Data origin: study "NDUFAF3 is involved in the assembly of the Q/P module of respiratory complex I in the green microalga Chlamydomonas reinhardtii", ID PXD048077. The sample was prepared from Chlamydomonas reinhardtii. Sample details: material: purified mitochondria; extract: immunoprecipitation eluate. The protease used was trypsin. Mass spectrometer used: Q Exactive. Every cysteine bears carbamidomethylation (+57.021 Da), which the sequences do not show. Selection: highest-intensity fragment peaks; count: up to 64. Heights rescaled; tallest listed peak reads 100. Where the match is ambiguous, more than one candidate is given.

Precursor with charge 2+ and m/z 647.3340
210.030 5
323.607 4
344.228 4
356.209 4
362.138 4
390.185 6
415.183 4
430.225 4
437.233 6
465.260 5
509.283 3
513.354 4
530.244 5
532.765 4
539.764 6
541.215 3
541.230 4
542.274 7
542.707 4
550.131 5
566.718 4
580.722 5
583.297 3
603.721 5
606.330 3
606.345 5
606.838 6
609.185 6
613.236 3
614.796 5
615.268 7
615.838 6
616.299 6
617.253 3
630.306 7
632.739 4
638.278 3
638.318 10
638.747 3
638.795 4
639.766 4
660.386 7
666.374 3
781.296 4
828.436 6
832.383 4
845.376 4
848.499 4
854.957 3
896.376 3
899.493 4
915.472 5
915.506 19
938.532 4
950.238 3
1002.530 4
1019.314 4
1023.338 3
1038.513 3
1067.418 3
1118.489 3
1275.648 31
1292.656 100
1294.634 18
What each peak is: b3-NH3+ (362.138), y4+ (513.354), y10++ (583.297), b6-NH3+ (617.253), precursor-H2O++ (638.318), y5+ (660.386), y8+ (915.506), y9+ (1002.530)
Interpretation: QYSPASM[Oxidation]RPIK
Match probability: 90%
Chemical formula: C56H92N16O17S; Monoisotopic mass: 1292.6547 Da; Backbone bonds with an ion: 5 of 10; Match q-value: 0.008; Protein match: Uncharacterized protein (CHLRE_07g338050v5, A8JCE9); Position in protein: 356-366; Taxon: Chlamydomonas reinhardtii; Residues the ladder does not order: P4-S6, R8-K11